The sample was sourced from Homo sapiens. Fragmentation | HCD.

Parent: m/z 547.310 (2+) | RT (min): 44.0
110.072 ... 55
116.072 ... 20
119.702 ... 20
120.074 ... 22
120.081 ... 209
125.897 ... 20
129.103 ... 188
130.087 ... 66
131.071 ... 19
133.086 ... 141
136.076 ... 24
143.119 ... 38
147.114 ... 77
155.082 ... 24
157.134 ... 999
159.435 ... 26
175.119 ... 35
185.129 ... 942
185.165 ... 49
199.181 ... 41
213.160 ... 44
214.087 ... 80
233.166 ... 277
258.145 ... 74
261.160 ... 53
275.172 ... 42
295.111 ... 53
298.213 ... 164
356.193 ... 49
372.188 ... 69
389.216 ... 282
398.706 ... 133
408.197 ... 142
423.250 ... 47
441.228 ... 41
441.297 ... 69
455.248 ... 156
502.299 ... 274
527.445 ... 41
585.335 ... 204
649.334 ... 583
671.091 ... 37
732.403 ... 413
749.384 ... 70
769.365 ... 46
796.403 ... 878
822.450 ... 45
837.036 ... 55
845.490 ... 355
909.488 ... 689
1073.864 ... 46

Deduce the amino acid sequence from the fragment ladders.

The precursor ion at m/z 547.310 carries charge 2+, so its neutral mass is 1092.605 Da.

The y ladder begins at 19.018 (water plus a proton) and is read from the C-terminus:
y1 147.114: +128.096 = K
y2 275.172: +128.058 = Q
y3 389.216: +114.044 = N
y4 502.299: +113.083 = L/I
y5 649.334: +147.035 = M(+15.99)
y6 796.403: +147.069 = F
y7 909.488: +113.085 = L/I
MH+ minus the last y ion: 184.12 = a gap that may be A + L/I (this step gives no order)

b ladder from the N-terminus, baseline proton = 1.007:
b2 185.129: +184.122 = a gap that may be A + L/I (this step gives no order)
b3 298.213: +113.084 = L/I

Reading, N- to C-terminus: [184.122 Da]LFM[+15.9949]LNQK (unresolved stretches are given as masses). Read L as L or I.

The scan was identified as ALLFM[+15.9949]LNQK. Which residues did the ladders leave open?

AL accounts for the 184.122 gap (calc. 184.121).
Its calculated mass is 1092.600 Da, and the precursor gives 1092.605.

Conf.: near certain
Fragment assignments:
120.081 imm. F
129.103 y1-H2O
130.087 y1-NH3
147.114 y1
157.134 a2
185.129 b2
233.166 int. LF-CO
258.145 y2-NH3
261.160 int. LF
275.172 y2
295.111 int. FM[+15.9949]
298.213 b3
356.193 int. LNQ
372.188 y3-NH3
389.216 y3
398.706 y6(2+)
408.197 int. LFM[+15.9949]
423.250 y7-CH4SO(2+)
455.248 y7(2+)
502.299 y4
585.335 y5-CH4SO
649.334 y5
732.403 y6-CH4SO
796.403 y6
845.490 y7-CH4SO
909.488 y7